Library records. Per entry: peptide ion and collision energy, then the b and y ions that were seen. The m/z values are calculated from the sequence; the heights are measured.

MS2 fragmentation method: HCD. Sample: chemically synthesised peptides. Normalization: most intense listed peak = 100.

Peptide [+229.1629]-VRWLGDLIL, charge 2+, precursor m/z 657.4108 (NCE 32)
132.102 = 3 y1; 245.186 = 8 y2; 329.239 = 1 b1
392.755 = 2 b4 2+; 478.779 = 100 b6 2+; 485.340 = 1 b2
535.321 = 54 b7 2+; 591.863 = 66 b8 2+; 956.552 = 7 b6
1069.636 = 11 b7; 1182.720 = 2 b8

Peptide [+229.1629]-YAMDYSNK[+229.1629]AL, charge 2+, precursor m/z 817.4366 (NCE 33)
393.234 = 56 b1; 464.271 = 40 b2; 560.397 = 16 y3
595.311 = 23 b3; 674.440 = 11 y4; 710.338 = 100 b4
716.371 = 59 b8 2+; 751.889 = 68 b9 2+; 761.472 = 15 y5
873.401 = 19 b5; 924.535 = 71 y6; 960.433 = 11 b6
1039.562 = 23 y7; 1074.476 = 8 b7; 1170.603 = 20 y8
1241.640 = 34 y9

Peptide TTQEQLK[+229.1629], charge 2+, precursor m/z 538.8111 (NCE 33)
203.103 = 10 b2; 331.161 = 5 b3; 376.276 = 100 y1
437.763 = 6 y5 2+; 460.204 = 10 b4; 489.360 = 68 y2
617.418 = 57 y3; 746.461 = 57 y4; 874.520 = 14 y5

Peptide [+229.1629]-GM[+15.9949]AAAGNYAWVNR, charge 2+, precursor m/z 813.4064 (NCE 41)
175.119 = 100 y1; 287.192 = 45 b1; 289.162 = 20 y2
388.230 = 16 y3; 434.227 = 11 b2; 505.264 = 6 b3
574.310 = 18 y4; 576.301 = 12 b4; 645.347 = 16 y5
647.338 = 7 b5; 704.360 = 7 b6; 808.410 = 13 y6
818.403 = 21 b7; 922.453 = 6 y7; 979.474 = 17 y8
981.466 = 5 b8; 1050.512 = 19 y9; 1052.503 = 6 b9
1121.549 = 27 y10; 1192.586 = 48 y11

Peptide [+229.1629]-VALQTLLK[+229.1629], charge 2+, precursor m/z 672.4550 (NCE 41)
329.239 = 86 b1; 376.276 = 85 y1; 400.276 = 100 b2
489.360 = 52 y2; 513.360 = 55 b3; 602.444 = 28 y3
641.418 = 50 b4; 703.492 = 41 y4; 742.466 = 45 b5
831.550 = 24 y5; 855.550 = 27 b6; 944.634 = 15 y6
968.634 = 14 b7; 1015.671 = 31 y7

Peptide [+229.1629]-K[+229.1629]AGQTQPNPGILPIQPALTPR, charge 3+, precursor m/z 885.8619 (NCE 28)
272.172 = 4 y2; 373.219 = 5 y3; 422.276 = 2 b4 2+
472.800 = 6 b5 2+; 486.303 = 1 y4; 496.798 = 13 y9 2+
536.829 = 91 b6 2+; 553.340 = 9 y10 2+; 585.356 = 4 b7 2+
587.428 = 2 b1; 642.377 = 100 b8 2+; 654.393 = 22 y6
658.465 = 1 b2; 686.919 = 31 y13 2+; 690.904 = 4 b9 2+
719.414 = 47 b10 2+; 775.956 = 76 b11 2+; 782.452 = 8 y7
792.467 = 19 y15 2+; 832.498 = 83 b12 2+; 843.545 = 3 b4
856.496 = 1 y16 2+; 895.536 = 4 y8; 937.567 = 3 b14 2+
944.593 = 5 b5; 992.589 = 90 y9; 1001.596 = 5 b15 2+
1072.651 = 39 b6; 1105.673 = 31 y10; 1142.183 = 1 b18 2+
1218.757 = 5 y11; 1275.778 = 5 y12; 1283.747 = 14 b8
1372.831 = 21 y13; 1486.874 = 3 y14; 1550.906 = 2 b11
1583.927 = 7 y15; 1663.990 = 2 b12

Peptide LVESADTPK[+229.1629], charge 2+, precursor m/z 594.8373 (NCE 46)
213.160 = 28 b2; 342.202 = 2 b3; 376.276 = 41 y1
473.328 = 100 y2; 574.376 = 16 y3; 689.403 = 8 y4
760.440 = 4 y5; 847.472 = 4 y6; 976.515 = 2 y7

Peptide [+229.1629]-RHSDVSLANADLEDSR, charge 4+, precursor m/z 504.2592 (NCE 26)
175.119 = 10 y1; 262.151 = 35 y2; 310.156 = 10 y5 2+
363.198 = 4 b4 2+; 367.669 = 2 y6 2+; 377.178 = 27 y3
403.889 = 5 b9 3+; 412.732 = 5 b5 2+; 427.568 = 3 b10 3+
456.248 = 19 b6 2+; 465.911 = 4 b11 3+; 506.221 = 51 y4
512.790 = 59 b7 2+; 548.309 = 71 b8 2+; 605.331 = 100 b9 2+
619.305 = 36 y5; 640.849 = 17 b10 2+; 698.363 = 83 b11 2+
734.332 = 33 y6; 754.905 = 5 b12 2+; 805.369 = 11 y7
919.412 = 2 y8

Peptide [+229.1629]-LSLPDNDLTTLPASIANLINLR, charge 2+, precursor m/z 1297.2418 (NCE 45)
175.119 = 19 y1; 288.203 = 5 y2; 343.254 = 65 b1
402.246 = 3 y3; 430.286 = 100 b2; 543.370 = 34 b3
628.414 = 5 y5; 742.457 = 4 y6; 755.450 = 12 b5
813.494 = 5 y7; 869.493 = 4 b6; 926.578 = 3 y8
984.520 = 20 b7; 1013.610 = 3 y9; 1084.647 = 2 y10
1097.604 = 3 b8; 1181.700 = 21 y11; 1198.652 = 2 b9
1294.784 = 5 y12; 1299.699 = 2 b10; 1395.832 = 6 y13
1496.880 = 4 y14; 1609.964 = 7 y15; 1839.033 = 2 y17